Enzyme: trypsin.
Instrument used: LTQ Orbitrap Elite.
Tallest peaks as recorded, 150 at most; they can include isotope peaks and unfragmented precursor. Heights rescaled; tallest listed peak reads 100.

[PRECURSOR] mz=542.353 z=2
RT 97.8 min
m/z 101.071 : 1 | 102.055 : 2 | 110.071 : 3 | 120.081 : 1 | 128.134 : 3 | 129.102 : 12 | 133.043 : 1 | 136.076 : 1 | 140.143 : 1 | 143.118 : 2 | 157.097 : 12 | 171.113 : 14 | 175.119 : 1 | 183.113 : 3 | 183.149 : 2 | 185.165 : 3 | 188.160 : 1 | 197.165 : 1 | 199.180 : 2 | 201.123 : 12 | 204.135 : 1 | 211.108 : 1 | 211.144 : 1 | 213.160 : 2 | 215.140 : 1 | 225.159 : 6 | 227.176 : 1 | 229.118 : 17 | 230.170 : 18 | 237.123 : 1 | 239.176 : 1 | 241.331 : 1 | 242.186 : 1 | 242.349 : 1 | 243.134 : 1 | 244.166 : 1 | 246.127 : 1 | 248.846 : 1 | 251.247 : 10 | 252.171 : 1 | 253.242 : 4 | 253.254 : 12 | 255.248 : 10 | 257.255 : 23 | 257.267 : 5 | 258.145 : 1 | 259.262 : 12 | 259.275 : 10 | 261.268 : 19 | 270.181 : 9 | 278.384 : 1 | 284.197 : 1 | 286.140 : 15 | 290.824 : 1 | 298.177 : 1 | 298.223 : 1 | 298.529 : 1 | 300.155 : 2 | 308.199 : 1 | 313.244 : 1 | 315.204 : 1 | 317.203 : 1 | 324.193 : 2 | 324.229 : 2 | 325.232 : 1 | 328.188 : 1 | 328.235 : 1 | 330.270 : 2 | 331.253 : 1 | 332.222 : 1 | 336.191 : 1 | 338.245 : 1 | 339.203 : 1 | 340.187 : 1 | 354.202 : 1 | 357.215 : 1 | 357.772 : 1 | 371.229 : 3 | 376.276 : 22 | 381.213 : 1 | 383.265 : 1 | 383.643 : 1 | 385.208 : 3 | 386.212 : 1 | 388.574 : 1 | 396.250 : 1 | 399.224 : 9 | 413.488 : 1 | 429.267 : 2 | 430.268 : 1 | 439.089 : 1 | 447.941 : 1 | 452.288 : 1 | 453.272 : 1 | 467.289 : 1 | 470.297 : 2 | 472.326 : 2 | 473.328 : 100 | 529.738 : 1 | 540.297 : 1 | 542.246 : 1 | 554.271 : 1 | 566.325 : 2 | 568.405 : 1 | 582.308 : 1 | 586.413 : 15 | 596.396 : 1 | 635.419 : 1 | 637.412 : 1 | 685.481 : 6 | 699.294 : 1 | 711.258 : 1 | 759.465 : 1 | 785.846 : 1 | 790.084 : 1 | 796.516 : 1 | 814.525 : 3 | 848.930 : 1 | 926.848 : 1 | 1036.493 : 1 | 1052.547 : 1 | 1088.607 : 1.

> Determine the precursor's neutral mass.
The m/z less the proton mass (1.00728), all multiplied by 2, is 1082.691 Da.

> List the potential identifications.
IGVEVLPK[+229.1629] (99%)

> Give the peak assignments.
y1 = 376.28; y2 = 473.33; y3 = 586.41; y4 = 685.48; y5 = 814.53; b2 = 171.11; b3 = 270.18; b4 = 399.22; y3-18 = 568.41; y5-18 = 796.52; b3-18 = 252.17; b4-18 = 381.21; a2 = 143.12; a3 = 242.19; a4 = 371.23; internal GV-28 = 129.10; internal GV = 157.10; internal LP-28 = 183.15; internal VL-28 = 185.17; internal VE-28 = 201.12; internal VE-18 = 211.11; internal LP = 211.14; internal VL = 213.16; internal VE = 229.12; internal GVE = 286.14; internal VEV = 328.19; internal GVEV = 385.21; imm E = 102.06; intact tag = 230.17; tag reporter = 128.13; internal GVEV M+1 = 386.21